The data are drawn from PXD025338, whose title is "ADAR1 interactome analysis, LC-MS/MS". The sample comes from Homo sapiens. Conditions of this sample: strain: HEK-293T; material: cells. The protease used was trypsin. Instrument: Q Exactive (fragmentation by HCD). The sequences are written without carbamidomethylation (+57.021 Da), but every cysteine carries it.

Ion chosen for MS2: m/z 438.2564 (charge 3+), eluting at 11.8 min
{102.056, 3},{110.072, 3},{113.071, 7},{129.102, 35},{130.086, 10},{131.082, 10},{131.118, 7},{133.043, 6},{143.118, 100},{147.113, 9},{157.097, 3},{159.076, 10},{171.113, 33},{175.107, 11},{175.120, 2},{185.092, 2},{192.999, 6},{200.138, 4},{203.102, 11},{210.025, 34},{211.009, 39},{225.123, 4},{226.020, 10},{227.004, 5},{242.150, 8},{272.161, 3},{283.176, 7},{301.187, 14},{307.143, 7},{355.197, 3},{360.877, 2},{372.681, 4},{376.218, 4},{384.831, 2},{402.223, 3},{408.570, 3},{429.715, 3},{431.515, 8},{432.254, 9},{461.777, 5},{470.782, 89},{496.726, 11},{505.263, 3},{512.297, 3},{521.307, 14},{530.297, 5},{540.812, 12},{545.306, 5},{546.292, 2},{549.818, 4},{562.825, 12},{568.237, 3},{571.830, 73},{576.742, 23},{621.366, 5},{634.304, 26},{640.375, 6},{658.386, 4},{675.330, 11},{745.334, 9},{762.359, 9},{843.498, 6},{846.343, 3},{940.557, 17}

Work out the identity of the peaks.
129.102 y1-18, 130.086 y1-17, 143.118 a2, 147.113 y1, 171.113 b2, 175.107 int. TT-28, 185.092 int. TT-18, 203.102 int. TT, 272.161 b3, 283.176 y3-18, 301.187 y3, 355.197 b4-18, 432.254 parent-18^3, 461.777 y10-18^2, 470.782 y10^2, 512.297 y11-18^2, 521.307 y11^2, 530.297 y6, 562.825 y12-18^2, 571.830 y12^2, 621.366 y13^2, 640.375 y7-18, 658.386 y7, 843.498 y9, 940.557 y10

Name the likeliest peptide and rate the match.
AVTTPGKKGATPGK - confident, 99%

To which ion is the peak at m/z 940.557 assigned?
m/z 940.557 represents y10, namely the last 10 residues (PGKKGATPGK), charge 1+.